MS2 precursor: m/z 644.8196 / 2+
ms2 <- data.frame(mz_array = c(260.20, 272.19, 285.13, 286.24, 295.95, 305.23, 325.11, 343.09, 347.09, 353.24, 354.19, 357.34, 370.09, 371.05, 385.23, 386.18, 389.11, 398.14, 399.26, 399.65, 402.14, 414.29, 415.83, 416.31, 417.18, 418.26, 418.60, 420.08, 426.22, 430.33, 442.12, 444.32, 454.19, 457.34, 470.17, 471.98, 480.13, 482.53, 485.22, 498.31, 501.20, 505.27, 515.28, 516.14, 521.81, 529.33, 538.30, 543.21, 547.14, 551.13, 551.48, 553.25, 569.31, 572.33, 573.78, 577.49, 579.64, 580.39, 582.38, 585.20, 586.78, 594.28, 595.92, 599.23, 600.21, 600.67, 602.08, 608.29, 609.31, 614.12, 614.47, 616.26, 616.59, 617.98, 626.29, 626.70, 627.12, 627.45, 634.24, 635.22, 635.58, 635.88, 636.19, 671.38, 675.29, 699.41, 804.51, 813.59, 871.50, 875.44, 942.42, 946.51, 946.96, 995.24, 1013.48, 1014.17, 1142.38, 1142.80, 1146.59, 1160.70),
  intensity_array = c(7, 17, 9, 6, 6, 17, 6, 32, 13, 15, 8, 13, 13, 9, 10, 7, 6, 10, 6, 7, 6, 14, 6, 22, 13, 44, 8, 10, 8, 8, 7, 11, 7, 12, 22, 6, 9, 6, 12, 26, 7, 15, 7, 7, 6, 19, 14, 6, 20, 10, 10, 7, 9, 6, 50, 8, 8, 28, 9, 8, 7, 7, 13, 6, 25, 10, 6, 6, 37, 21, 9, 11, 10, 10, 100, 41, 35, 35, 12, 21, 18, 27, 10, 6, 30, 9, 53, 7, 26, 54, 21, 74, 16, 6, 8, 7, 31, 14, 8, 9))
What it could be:
1. AAAEAAEKEAAEK - 99%
PTMs: none | Calculated monoisotopic mass: 1287.6307 Da | Precursor mass error: -4.7 ppm | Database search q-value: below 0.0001 | Protein match: Rab-GAP TBC domain-containing protein (AB1Y20_022268, A0AB34JGK5) | Taxon: Prymnesium parvum | Observed mass: 1287.625 Da | Residues the ladder does not order: none
Peak labels:
* 325.11 = b4-H2O
* 343.09 = b4
* 347.09 = y3
* 414.29 = b5
* 418.26 = y4
* 485.22 = b6
* 538.30 = y10++
* 547.14 = y5
* 573.78 = y11++
* 609.31 = y12++
* 614.12 = b7
* 635.88 = prec-H2O++
* 675.29 = y6
* 804.51 = y7
* 871.50 = b9
* 875.44 = y8
* 942.42 = b10
* 946.51 = y9
* 1013.48 = b11
* 1142.38 = b12
* 1146.59 = y11

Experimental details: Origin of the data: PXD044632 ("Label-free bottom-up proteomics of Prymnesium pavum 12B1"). Organism of origin: Prymnesium parvum. The protein sample was treated with trypsin for digestion. Fragmentation was carried out by CID, with Orbitrap Fusion as the instrument. Fragment m/z values are accurate only to about 0.5.